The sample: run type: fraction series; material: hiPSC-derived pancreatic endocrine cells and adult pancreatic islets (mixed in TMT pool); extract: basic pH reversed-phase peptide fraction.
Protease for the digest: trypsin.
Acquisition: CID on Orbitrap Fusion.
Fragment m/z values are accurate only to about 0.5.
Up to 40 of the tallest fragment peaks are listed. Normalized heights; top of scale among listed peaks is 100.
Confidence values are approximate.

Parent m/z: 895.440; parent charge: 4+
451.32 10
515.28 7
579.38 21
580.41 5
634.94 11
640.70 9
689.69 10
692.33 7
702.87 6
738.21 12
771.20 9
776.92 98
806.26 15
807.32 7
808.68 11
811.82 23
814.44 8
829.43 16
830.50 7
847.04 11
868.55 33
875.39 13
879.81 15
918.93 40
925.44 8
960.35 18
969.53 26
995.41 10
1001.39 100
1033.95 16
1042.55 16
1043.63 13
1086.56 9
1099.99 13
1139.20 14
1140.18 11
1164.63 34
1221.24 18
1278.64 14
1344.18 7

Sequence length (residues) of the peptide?
It contains 26 residues.

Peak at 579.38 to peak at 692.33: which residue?
The interval measures 112.95 and matches leucine or isoleucine (L/I), residue mass 113.08.

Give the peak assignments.
| m/z | ion |
|---|---|
| 515.28 | b5 2+ |
| 579.38 | y4 |
| 580.41 | y4 isotope |
| 692.33 | y5 |
| 702.87 | b8 2+ |
| 738.21 | b9 2+ |
| 806.26 | y6 |
| 807.32 | y6 isotope |
| 811.82 | b10 2+ |
| 829.43 | b3 |
| 830.50 | b3 isotope |
| 875.39 | y7-H2O |
| 918.93 | b12 2+ |
| 1033.95 | b14-NH3 2+ or b14-H2O 2+ |
| 1042.55 | b14 2+ |
| 1099.99 | b15 2+ |
| 1139.20 | y9 |
| 1140.18 | y9 isotope |
| 1278.64 | b18 2+ |

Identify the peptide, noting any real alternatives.
(tmt)-LK(tmt)EAQNTC(cam)AM(ox)LTTFNEIDMSNIQEM(ox)R (95%)

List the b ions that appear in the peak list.
b3, b5, b8, b9, b10, b12, b14, b15 and b18.

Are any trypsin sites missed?
1 left uncut: after K2.